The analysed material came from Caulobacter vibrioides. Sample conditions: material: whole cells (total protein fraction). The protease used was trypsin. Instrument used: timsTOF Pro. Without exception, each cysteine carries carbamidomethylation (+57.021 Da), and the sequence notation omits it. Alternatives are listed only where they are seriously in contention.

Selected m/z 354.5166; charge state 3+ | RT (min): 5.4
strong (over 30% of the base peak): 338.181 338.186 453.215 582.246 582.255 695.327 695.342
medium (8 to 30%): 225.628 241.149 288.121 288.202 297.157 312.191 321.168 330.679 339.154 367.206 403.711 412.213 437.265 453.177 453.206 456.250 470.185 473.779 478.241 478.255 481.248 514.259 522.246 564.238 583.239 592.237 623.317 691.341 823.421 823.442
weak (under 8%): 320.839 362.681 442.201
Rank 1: THKIEDYR (0.99)
Modifications: none
Chemical formula: C46H72N14O15
Monoisotopic mass: 1060.5302 Da
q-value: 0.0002
Protein: Elongation factor G (fusA, Q9A3K4)
Residues: 4-11
Order not shown by the fragments: T1-H2, Y7-R8
Annotated peaks:
y2: 338.18
y3: 453.21
y4: 582.26
y5: 695.34
y6: 823.42
y6^2+: 412.21
b3: 367.21
b6^2+: 362.68
y4-H2O: 564.24
y6-NH3^2+: 403.71